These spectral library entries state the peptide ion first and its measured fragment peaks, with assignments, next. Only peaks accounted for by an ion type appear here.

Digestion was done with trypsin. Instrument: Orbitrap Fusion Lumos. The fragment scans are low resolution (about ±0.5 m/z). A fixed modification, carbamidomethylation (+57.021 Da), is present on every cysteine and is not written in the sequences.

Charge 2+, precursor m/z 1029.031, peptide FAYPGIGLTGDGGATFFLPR
191.3|2 [a2]
219.2|4 [b2]
272.2|7 [y2]
382.3|2 [b3]
385.4|4 [y3]
532.4|4 [y4]
536.3|2 [b5]
621.4|4 [a6]
649.4|3 [b6]
679.5|5 [y5]
780.6|6 [y6]
829.8|11 [y17-H2O++]
838.8|56 [y17++]
851.5|3 [y7]
908.6|7 [y8]
920.3|11 [y18++]
965.6|46 [y9]
1062.6|2 [y10-H2O]
1080.6|11 [y10]
1119.7|3 [y11-H2O]
1137.6|49 [y11]
1220.7|4 [y12-H2O]
1238.7|68 [y12]
1333.7|2 [y13-H2O]
1351.8|22 [y13]
1390.8|5 [y14-H2O]
1408.8|100 [y14]
1521.9|12 [y15]
1578.9|20 [y16]
1657.9|3 [y17-H2O]
1675.9|44 [y17]
1839.0|2 [y18]
Confidence in the match: 0.99

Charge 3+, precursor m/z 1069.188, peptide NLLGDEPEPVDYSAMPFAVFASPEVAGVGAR
341.2|8 [b3]
459.3|7 [y5]
530.4|9 [y6]
629.5|10 [y7]
642.4|7 [b6]
855.5|94 [y9]
868.5|19 [b8]
942.5|87 [y10]
1013.6|70 [y11]
1047.6|8 [b10-NH3]
1142.7|8 [y12-H2O]
1160.7|100 [y12]
1179.7|17 [b11]
1259.8|42 [y13]
1273.6|9 [y25-H2O++]
1330.8|20 [y14]
1342.7|8 [b12]
1404.7|9 [y27++]
1411.7|8 [b13-H2O]
1477.8|10 [y15]
1482.7|13 [b14-H2O]
1500.8|28 [b14]
1556.9|6 [y16-H2O]
1574.9|59 [y16]
1613.7|16 [b15-H2O]
1631.8|44 [b15]
Confidence in the match: 0.99

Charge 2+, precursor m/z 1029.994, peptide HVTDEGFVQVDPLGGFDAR
209.3|16 [a2]
237.3|15 [b2]
246.3|12 [y2]
338.4|2 [b3]
453.3|6 [b4]
554.4|2 [a5]
565.4|3 [y5]
582.4|7 [b5]
621.3|2 [b6-H2O]
622.4|6 [y6]
639.4|5 [b6]
758.5|7 [a7]
768.5|3 [b7-H2O]
786.5|13 [b7]
814.6|4 [y8-H2O]
832.6|100 [y8]
857.5|4 [a8]
867.5|3 [b8-H2O]
885.5|13 [b8]
947.6|13 [y9]
995.6|2 [b9-H2O]
1013.6|10 [b9]
1021.3|11 [parent-H2O++]
1046.6|10 [y10]
1112.7|8 [b10]
1156.7|2 [y11-H2O]
1157.7|7 [y11-NH3]
1174.7|19 [y11]
1209.7|4 [b11-H2O]
1227.7|20 [b11]
1273.8|18 [y12]
1307.8|2 [b12-NH3]
1437.8|3 [b13]
1460.8|2 [y14-NH3]
1477.8|22 [y14]
1588.9|3 [y15-H2O]
1606.8|15 [y15]
1721.9|12 [y16]
1804.9|5 [y17-H2O]
1813.9|4 [b17]
1822.9|61 [y17]
1922.0|9 [y18]
Confidence in the match: 0.99

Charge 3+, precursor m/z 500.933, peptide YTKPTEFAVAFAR
393.3|35 [y3]
434.4|8 [b7++]
460.9|11 [b8-H2O++]
464.3|100 [y4]
472.3|11 [b4-H2O]
497.5|15 [y9-H2O++]
563.4|77 [y5]
573.3|7 [b5-H2O]
634.4|40 [y6]
669.4|7 [y12++]
702.4|15 [b6-H2O]
720.4|26 [b6]
781.4|14 [y7]
849.4|9 [b7-H2O]
867.4|24 [b7]
910.5|8 [y8]
920.5|13 [b8-H2O]
938.4|44 [b8]
1108.6|10 [y10 or b10]
Confidence in the match: 0.99

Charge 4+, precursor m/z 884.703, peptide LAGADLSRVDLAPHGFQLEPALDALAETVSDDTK
248.2|3 [y2]
478.4|3 [y4]
547.2|4 [y5-H2O]
565.3|10 [y5]
664.4|9 [y6]
765.4|10 [y7]
875.1|12 [b17++]
894.5|17 [y8]
931.8|16 [b18++]
947.5|3 [y9-H2O]
965.5|32 [y9]
996.3|100 [b19++]
1023.1|3 [y19-H2O++]
1079.9|28 [b21++]
1182.8|14 [b12]
1194.4|22 [b23++]
1229.9|32 [b24++]
1264.6|11 [y12]
1286.4|5 [b25++]
Confidence in the match: 0.99